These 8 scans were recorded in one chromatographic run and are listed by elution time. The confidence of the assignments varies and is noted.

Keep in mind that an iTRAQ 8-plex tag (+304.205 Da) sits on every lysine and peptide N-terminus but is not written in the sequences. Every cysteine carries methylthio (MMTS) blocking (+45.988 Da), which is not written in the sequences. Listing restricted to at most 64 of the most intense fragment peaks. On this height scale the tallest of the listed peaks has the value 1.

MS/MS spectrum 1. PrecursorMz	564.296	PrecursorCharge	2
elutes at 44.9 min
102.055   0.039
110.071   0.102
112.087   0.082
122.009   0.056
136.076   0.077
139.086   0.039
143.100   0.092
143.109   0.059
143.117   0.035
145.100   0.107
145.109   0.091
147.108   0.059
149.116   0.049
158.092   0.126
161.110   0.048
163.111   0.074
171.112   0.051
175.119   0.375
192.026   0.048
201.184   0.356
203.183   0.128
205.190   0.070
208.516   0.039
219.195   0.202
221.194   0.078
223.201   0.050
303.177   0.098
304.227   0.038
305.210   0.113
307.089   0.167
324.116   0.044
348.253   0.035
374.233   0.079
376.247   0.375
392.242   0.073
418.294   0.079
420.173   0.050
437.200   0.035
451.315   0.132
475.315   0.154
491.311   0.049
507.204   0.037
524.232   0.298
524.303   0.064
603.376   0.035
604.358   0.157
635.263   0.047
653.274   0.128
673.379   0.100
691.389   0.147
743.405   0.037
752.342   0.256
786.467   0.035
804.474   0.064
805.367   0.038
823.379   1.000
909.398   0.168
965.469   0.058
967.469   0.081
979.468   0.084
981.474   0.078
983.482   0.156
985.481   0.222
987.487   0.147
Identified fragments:
  175.119 y1
  324.116 y2
  437.200 y3
  524.232 y4
  653.274 y5
  752.342 y6
  376.247 b1
  475.315 b2
  604.358 b3
  691.389 b4
  804.474 b5
  158.092 y1-NH3
  307.089 y2-NH3
  420.173 y3-NH3
  507.204 y4-NH3
  635.263 y5-H2O
  673.379 b4-H2O
  786.467 b5-H2O
  348.253 a1
  102.055 immonium E
  112.087 immonium R-NH3
  305.210 tag ion
Suggested sequence: AVESLCR
Confidence: 50%
Runners-up: AVESICR (50%)
These differ only by I and L, which have the same mass.
Neutral mass: 1126.577 Da

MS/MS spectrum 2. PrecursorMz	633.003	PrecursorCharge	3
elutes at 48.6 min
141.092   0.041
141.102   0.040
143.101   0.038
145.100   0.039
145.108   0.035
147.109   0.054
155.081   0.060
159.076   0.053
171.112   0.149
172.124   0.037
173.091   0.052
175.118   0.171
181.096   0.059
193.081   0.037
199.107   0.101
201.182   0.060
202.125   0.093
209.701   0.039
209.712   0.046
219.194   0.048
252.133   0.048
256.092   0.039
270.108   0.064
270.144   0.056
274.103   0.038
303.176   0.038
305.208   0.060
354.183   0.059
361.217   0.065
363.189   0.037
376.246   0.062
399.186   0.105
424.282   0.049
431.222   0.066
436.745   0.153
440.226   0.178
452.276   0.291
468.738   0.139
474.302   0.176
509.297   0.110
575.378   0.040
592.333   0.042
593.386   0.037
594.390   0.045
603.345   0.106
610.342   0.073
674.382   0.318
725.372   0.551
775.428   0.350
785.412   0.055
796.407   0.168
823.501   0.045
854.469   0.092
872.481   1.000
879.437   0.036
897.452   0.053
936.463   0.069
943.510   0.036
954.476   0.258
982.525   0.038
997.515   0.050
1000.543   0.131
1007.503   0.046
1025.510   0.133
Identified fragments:
  175.118 y1
  361.217 y3
  474.302 y4
  603.345 y5
  674.382 y6
  775.428 y7
  872.481 y8
  436.745 y8^2
  943.510 y9
  1000.543 y10
  452.276 b1
  509.297 b2
  610.342 b3
  725.372 b4
  796.407 b5
  897.452 b6
  954.476 b7
  1025.510 b8
  854.469 y8-H2O
  982.525 y10-H2O
  592.333 b3-H2O
  879.437 b6-H2O
  936.463 b7-H2O
  1007.503 b8-H2O
  424.282 a1
  997.515 a8
  155.081 internal-AT-H2O
  159.076 internal-GT
  171.112 internal-PT-CO
  173.091 internal-AT
  181.096 internal-PT-H2O
  199.107 internal-PT
  252.133 internal-APT-H2O
  256.092 internal-GTD-H2O
  270.144 internal-APT
  274.103 internal-GTD
  399.186 internal-PTAE
  305.208 tag ion
Suggested sequence: FGTDATGAPTAELSVR
Confidence: 99%
Chemical formula: C75[13C]7H133N22[15N]O28
Calculated monoisotopic mass: 1895.9896 Da
Share of listed intensity explained: 79%
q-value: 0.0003
Neutral mass: 1895.987 Da
Order not shown by the fragments: S14-V15

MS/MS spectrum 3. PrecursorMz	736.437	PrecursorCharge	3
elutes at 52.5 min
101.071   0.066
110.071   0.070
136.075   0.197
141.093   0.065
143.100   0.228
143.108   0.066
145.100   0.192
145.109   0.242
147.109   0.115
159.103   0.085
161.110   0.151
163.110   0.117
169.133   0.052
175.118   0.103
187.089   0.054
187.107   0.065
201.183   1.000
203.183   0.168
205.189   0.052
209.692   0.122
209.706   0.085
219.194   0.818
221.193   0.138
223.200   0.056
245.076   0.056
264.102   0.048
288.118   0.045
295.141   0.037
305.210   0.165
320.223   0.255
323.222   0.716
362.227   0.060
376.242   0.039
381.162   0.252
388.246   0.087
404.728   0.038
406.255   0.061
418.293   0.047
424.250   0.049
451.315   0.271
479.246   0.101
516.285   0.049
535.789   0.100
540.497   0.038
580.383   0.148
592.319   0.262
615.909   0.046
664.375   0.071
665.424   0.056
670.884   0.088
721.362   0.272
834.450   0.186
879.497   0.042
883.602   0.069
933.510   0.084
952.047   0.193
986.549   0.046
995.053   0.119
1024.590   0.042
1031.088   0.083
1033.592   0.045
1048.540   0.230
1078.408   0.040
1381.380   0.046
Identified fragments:
  451.315 y1
  883.602 y2
  580.383 y4^2
  406.255 b1
  592.319 b3
  721.362 b4
  834.450 b5
  933.510 b6
  1048.540 b7
  136.075 immonium Y
  305.210 tag ion
Suggested sequence: TADEIVDYIKK
Confidence: 99%
Chemical formula: C79[13C]21H167N22[15N]3O29
Calculated monoisotopic mass: 2206.2977 Da
Share of listed intensity explained: 22%
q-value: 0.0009
Neutral mass: 2206.289 Da
Order not shown by the fragments: A2-D3, Y8-I9

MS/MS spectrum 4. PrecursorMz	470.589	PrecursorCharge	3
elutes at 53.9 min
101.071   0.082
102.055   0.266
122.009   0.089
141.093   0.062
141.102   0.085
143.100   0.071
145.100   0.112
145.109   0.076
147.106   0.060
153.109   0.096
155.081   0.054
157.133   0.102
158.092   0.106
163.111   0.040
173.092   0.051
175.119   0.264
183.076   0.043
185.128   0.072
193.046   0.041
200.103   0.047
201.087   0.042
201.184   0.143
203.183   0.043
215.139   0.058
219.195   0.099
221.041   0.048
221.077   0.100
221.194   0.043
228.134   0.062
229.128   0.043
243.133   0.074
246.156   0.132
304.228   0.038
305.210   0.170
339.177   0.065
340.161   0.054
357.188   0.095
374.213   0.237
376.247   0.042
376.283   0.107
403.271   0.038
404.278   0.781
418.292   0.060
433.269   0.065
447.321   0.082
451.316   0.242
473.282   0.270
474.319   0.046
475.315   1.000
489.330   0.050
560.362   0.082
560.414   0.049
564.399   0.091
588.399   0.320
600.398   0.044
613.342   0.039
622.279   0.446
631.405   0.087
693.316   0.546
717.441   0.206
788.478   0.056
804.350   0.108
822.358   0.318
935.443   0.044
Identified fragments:
  175.119 y1
  246.156 y2
  374.213 y3
  473.282 y4
  622.279 y5
  693.316 y6
  822.358 y7
  935.443 y8
  404.278 b1
  475.315 b2
  588.399 b3
  717.441 b4
  788.478 b5
  158.092 y1-NH3
  229.128 y2-NH3
  357.188 y3-NH3
  804.350 y7-H2O
  376.283 a1
  447.321 a2
  157.133 internal-AL-CO
  173.092 internal-EA-CO
  183.076 internal-EA-H2O
  185.128 internal-AL
  193.046 internal-AC-CO
  200.103 internal-QA
  201.087 internal-EA
  215.139 internal-LE-CO
  221.041 internal-AC
  228.134 internal-VQ
  243.133 internal-LE
  101.071 immonium Q
  102.055 immonium E
  305.210 tag ion
Suggested sequence: VALEACVQAR
Confidence: 99%
Chemical formula: C52[13C]7H104N17[15N]O17S2
Calculated monoisotopic mass: 1408.7473 Da
Share of listed intensity explained: 74%
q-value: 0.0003
Neutral mass: 1408.745 Da
Order not shown by the fragments: none

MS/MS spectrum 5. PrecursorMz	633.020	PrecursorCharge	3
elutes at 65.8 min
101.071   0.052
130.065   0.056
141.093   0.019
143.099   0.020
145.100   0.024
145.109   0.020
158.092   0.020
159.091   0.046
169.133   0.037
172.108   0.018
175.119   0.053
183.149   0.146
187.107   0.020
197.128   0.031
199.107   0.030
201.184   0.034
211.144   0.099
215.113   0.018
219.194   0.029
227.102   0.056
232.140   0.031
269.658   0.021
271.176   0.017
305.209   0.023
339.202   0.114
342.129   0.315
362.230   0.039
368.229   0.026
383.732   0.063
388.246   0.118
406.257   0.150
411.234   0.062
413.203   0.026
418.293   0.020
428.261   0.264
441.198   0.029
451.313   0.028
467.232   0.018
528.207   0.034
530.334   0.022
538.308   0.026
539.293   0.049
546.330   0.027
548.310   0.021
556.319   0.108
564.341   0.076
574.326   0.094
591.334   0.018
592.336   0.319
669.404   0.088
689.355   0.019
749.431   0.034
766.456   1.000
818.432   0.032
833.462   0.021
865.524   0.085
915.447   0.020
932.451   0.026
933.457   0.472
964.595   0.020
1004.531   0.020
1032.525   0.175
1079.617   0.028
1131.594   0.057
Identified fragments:
  175.119 y1
  232.140 y2
  428.261 y4
  556.319 y5
  669.404 y6
  766.456 y7
  383.732 y7^2
  865.524 y8
  964.595 y9
  1079.617 y10
  406.257 b1
  592.336 b2
  818.432 b4
  933.457 b5
  1032.525 b6
  1131.594 b7
  158.092 y1-NH3
  215.113 y2-NH3
  411.234 y4-NH3
  539.293 y5-NH3
  749.431 y7-NH3
  574.326 b2-H2O
  915.447 b5-H2O
  564.341 a2
  1004.531 a6
  169.133 internal-VP-CO
  183.149 internal-PL-CO
  197.128 internal-VP
  199.107 internal-PE-CO
  211.144 internal-PL
  227.102 internal-PE
  339.202 internal-PLQ
  342.129 internal-PED
  441.198 internal-PEDV
  528.207 internal-WPED
  101.071 immonium Q
  159.091 immonium W
  305.209 tag ion
Suggested sequence: TWPEDVVPLQPVGR
Confidence: 99%
Chemical formula: C80[13C]7H137N22[15N]O24
Calculated monoisotopic mass: 1896.0412 Da
Share of listed intensity explained: 86%
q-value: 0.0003
Neutral mass: 1896.038 Da
Order not shown by the fragments: P3-E4, P11-V12

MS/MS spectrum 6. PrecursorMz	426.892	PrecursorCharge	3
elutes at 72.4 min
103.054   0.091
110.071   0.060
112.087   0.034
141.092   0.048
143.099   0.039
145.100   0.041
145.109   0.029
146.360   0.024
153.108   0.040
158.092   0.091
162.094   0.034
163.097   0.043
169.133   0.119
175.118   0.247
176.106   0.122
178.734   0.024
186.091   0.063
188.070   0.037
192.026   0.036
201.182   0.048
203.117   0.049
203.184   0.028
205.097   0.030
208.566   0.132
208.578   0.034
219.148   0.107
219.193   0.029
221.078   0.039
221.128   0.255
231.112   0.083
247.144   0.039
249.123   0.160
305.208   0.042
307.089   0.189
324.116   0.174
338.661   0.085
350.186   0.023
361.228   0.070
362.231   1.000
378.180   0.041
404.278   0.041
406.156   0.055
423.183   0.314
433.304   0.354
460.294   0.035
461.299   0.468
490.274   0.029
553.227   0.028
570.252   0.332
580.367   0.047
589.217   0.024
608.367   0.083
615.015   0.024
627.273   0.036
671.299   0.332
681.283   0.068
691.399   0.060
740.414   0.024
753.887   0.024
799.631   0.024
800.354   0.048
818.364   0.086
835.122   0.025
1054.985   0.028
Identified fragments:
  175.118 y1
  324.116 y2
  423.183 y3
  570.252 y4
  671.299 y5
  818.364 y6
  362.231 b1
  461.299 b2
  608.367 b3
  158.092 y1-NH3
  307.089 y2-NH3
  406.156 y3-NH3
  553.227 y4-NH3
  800.354 y6-H2O
  691.399 b4-H2O
  433.304 a2
  580.367 a3
  219.148 internal-VF-CO
  221.128 internal-FT-CO
  231.112 internal-FT-H2O
  247.144 internal-VF
  249.123 internal-FT
  112.087 immonium R-NH3
Suggested sequence: GVFTFVCR
Confidence: 99%
Chemical formula: C51[13C]7H91N14[15N]O13S2
Calculated monoisotopic mass: 1277.6567 Da
Share of listed intensity explained: 71%
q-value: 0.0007
Neutral mass: 1277.654 Da
Order not shown by the fragments: none

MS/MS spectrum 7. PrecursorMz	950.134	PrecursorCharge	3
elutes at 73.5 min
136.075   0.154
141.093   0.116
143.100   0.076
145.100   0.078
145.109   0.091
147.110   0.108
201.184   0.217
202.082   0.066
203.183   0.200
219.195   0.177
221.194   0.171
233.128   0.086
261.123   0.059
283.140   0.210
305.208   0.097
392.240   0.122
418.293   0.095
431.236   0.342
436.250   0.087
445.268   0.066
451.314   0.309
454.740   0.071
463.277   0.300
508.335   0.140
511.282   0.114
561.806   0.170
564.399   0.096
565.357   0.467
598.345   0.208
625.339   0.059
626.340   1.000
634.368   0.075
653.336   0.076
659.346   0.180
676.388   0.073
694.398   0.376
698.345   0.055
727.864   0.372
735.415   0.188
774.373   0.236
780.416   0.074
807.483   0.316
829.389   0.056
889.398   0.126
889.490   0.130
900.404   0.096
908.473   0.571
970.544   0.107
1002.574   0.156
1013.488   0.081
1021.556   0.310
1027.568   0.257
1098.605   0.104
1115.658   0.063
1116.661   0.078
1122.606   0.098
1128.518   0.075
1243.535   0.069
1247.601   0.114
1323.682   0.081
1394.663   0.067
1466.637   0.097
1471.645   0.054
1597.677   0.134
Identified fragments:
  451.314 y1
  508.335 y2
  565.357 y3
  694.398 y4
  807.483 y5
  970.544 y6
  1027.568 y7
  1098.605 y8
  1247.601 y9
  1394.663 y10
  392.240 b1
  463.277 b2
  626.340 b3
  780.416 b5
  908.473 b6
  1021.556 b7
  1122.606 b8
  1323.682 b10
  676.388 y4-H2O
  445.268 b2-H2O
  598.345 a3
  202.082 internal-SN
  233.128 internal-YP-CO
  261.123 internal-YP
  283.140 internal-PGQ
  136.075 immonium Y
  305.208 tag ion
Suggested sequence: SAYPGQITSNMFCAGYLEGGK
Confidence: 99%
Chemical formula: C111[13C]14H194N30[15N]2O37S3
Calculated monoisotopic mass: 2847.3855 Da
Share of listed intensity explained: 56%
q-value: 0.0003
Neutral mass: 2847.380 Da
Order not shown by the fragments: P4-G5, S9-N10
Likely interfering peptide: LSETPGLINSSPYEDGWMIK [z=3] - y2 564.399, b3 634.368, b4 735.415, b6 889.490, b7 1002.574, b8 1115.658

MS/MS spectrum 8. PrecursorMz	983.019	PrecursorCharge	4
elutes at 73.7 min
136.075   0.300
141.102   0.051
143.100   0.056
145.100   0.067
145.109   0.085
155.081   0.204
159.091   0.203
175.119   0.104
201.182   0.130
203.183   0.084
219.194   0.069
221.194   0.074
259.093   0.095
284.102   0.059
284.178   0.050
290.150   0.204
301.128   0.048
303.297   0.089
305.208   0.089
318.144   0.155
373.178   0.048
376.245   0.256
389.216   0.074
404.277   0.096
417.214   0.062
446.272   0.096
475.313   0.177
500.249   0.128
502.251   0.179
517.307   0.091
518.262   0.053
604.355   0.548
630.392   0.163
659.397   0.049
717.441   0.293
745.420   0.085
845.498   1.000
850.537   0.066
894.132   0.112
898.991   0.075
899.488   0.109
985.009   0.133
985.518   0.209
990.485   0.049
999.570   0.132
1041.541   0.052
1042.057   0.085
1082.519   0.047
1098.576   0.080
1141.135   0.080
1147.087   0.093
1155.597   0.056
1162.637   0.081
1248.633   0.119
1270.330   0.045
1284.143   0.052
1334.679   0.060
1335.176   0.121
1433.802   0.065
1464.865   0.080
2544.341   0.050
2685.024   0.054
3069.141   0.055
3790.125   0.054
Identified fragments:
  175.119 y1
  446.272 y4
  517.307 y5
  630.392 y6
  745.420 y7
  898.991 y13^2
  985.009 y15^2
  1041.541 y16^2
  1098.576 y17^2
  1155.597 y18^2
  1248.633 y19^2
  1284.143 y20^2
  1334.679 y21^2
  376.245 b1
  475.313 b2
  604.355 b3
  717.441 b4
  845.498 b5
  999.570 b7
  1162.637 b8
  1433.802 b11
  1147.087 y18-NH3^2
  155.081 internal-PG
  301.128 internal-WN
  318.144 internal-PGY
  417.214 internal-PGYV
  518.262 internal-PGYVT
  136.075 immonium Y
  159.091 immonium W
  899.488 y13^2 13C
  985.518 y15^2 13C
  1335.176 y21^2 13C
Suggested sequence: AVELQPGYVTAWNNLGDAYEQQKDLASALR
Confidence: 99%
Chemical formula: C161[13C]14H274N46[15N]2O54
Calculated monoisotopic mass: 3928.0580 Da
Share of listed intensity explained: 67%
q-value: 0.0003
Neutral mass: 3928.047 Da
Order not shown by the fragments: P6-G7, G16-D17, A18-K23, S27-L29

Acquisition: Species of origin: Triticum aestivum. Recorded for this sample: strain: near-isogenic line pair qDSI.4B.1-8; material: flag leaf; time: 7 days after anthesis; fraction: 8. Proteins were subjected to digestion with trypsin. Note that the instrument was Q Exactive HF.